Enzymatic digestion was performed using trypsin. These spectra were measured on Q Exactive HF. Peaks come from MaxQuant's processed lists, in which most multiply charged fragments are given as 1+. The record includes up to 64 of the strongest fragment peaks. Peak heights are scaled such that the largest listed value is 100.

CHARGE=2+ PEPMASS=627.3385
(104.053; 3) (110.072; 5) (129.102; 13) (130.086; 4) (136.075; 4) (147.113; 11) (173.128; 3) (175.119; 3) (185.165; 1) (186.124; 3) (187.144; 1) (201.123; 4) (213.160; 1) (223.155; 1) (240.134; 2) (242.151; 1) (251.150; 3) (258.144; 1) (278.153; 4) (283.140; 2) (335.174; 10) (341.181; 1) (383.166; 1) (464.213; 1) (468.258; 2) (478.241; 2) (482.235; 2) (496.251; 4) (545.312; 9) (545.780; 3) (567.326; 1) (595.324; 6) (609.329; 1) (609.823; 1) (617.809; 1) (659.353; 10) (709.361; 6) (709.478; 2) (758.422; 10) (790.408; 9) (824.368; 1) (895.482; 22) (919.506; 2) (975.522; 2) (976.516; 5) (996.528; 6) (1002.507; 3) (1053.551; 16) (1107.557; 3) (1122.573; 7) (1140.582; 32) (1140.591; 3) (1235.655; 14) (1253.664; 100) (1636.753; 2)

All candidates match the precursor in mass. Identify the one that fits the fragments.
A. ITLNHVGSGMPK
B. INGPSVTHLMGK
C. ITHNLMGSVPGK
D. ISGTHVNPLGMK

D fits best.

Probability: 99%
Peak labels: 147.113 (y1 +K), 278.153 (y2 +M), 335.174 (y3 +G), 545.312 (y5 +PL), 659.353 (y6 +N), 758.422 (y7 +V), 895.482 (y8 +H), 996.528 (y9 +T), 1053.551 (y10 +G), 1140.582 (y11 +S), 201.123 (b2 +IS), 258.144 (b3 +G), 496.251 (b5 +TH), 595.324 (b6 +V), 709.361 (b7 +N), 919.506 (b9 +PL), 976.516 (b10 +G), 1107.557 (b11 +M), 129.102 (y1-H2O), 130.086 (y1-NH3), 1122.573 (y11-H2O), 240.134 (b3-H2O), 341.181 (b4-H2O), 478.241 (b5-H2O), 173.128 (a2), 468.258 (a5), 567.326 (a6), 1253.664 (parent), 383.166 (int(SGTH)), 104.053 (imm. M), 110.072 (imm. H)